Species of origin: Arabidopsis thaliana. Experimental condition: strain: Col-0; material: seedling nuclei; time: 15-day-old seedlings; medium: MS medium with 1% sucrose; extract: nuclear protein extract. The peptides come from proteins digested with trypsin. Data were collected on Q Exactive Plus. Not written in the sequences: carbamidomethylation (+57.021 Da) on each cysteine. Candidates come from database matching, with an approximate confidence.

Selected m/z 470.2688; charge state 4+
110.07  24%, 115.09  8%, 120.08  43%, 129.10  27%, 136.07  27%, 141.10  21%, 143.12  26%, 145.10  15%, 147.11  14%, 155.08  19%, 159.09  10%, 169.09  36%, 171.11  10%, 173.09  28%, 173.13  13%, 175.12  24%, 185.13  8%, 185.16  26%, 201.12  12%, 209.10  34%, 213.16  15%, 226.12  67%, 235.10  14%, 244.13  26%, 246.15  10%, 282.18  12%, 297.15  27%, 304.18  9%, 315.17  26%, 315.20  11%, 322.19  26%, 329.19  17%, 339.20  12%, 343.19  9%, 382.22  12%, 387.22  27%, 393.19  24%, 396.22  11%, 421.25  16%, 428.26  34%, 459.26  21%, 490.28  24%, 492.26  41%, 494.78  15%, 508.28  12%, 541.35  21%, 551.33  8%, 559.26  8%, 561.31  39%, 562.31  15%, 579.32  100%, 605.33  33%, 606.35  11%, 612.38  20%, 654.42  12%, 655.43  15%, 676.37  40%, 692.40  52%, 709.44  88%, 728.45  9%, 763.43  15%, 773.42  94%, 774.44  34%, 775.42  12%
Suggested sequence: HAIVSAIAATAVPALVM(+15.99)AR, 99%
Modifications: oxidation on M17
Molecular formula: C83H144N24O23S
Precursor error: -5.1 ppm
Intensity explained: 71%
Bond coverage: 14 of 18
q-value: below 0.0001
Marked peaks:
110.07  24% immonium H, 115.09  8% ?, 120.08  43% ?, 129.10  27% ?, 136.07  27% ?, 141.10  21% internal PA-CO, 143.12  26% internal AV-CO, 145.10  15% internal AT-CO, 147.11  14% ?, 155.08  19% internal AT-H2O, 159.09  10% ?, 169.09  36% internal PA, 171.11  10% internal AV, 173.09  28% internal AT, 173.13  13% ?, 175.12  24% y1, 185.13  8% internal AI, 185.16  26% internal IV-CO, 201.12  12% ?, 209.10  34% b2, 213.16  15% internal IV, 226.12  67% internal AAT-H2O, 235.10  14% ?, 244.13  26% internal AAT, 246.15  10% y2, 282.18  12% internal PAL, 297.15  27% ?, 304.18  9% b3-H2O, 315.17  26% internal AATA, 315.20  11% ?, 322.19  26% b3, 329.19  17% y3-CH4SO, 339.20  12% internal AVPA, 343.19  9% internal SAIA, 382.22  12% b8++, 387.22  27% y7++, 393.19  24% y3, 396.22  11% ?, 421.25  16% b4, 428.26  34% y4-CH4SO, 459.26  21% b10-H2O++, 490.28  24% b5-H2O, 492.26  41% y4, 494.78  15% b11-H2O++, 508.28  12% b5, 541.35  21% ?, 551.33  8% ?, 559.26  8% ?, 561.31  39% b6-H2O, 562.31  15% ?, 579.32  100% b6, 605.33  33% y5, 606.35  11% ?, 612.38  20% y6-CH4SO, 654.42  12% ?, 655.43  15% ?, 676.37  40% y6, 692.40  52% b7, 709.44  88% ?, 728.45  9% ?, 763.43  15% b8, 773.42  94% y7, 774.44  34% ?, 775.42  12% ?